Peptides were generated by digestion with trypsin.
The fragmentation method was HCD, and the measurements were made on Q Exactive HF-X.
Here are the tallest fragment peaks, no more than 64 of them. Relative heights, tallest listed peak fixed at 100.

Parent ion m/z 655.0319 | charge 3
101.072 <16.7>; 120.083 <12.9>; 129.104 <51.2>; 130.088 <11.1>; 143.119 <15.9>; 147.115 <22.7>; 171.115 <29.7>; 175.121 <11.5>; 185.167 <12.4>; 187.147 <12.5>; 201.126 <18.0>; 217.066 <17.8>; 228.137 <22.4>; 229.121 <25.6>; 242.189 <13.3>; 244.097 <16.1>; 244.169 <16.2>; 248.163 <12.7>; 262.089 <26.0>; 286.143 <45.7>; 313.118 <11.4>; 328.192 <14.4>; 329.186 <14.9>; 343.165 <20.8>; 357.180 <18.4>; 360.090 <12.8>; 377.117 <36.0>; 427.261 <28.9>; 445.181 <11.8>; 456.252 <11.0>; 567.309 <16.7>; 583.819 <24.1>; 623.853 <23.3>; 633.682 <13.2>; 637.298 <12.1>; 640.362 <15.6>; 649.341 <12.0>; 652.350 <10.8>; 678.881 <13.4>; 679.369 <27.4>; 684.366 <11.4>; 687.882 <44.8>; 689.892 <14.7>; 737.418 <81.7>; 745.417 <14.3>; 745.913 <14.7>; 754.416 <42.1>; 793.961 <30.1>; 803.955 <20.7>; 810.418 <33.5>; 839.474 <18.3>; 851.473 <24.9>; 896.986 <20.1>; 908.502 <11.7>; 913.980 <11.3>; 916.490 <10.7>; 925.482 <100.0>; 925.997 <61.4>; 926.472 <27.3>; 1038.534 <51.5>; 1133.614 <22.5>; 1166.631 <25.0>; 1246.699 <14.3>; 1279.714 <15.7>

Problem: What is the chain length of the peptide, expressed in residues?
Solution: Its length is 18 residues.

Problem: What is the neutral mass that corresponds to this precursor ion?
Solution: The expression (m/z − 1.00728) × 3 evaluates to 1962.074 Da.

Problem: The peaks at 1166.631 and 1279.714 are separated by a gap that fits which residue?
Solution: They sit 113.083 apart, and that matches leucine or isoleucine (L/I) (residue mass 113.084).

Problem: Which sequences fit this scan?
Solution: IGDAVEVLKLDGTTQTFR
Certainty: high, 99%

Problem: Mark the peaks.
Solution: 101.072 imm. Q; 120.083 imm. F; 143.119 a2; 171.115 b2; 175.121 y1; 201.126 internal-VE-CO; 229.121 internal-VE; 242.189 internal-LK; 244.097 internal-GDA; 286.143 b3; 328.192 internal-VEV; 329.186 a4; 343.165 internal-GDAV; 357.180 b4; 456.252 b5; 583.819 y10 2+; 640.362 y11 2+; 652.350 y5; 684.366 b7; 689.892 y12 2+; 745.417 y13-H2O 2+; 745.913 y13-NH3 2+; 754.416 y13 2+; 803.955 y14 2+; 810.418 y7; 839.474 y15 2+; 896.986 y16 2+; 916.490 y17-H2O 2+; 1038.534 y9; 1166.631 y10; 1279.714 y11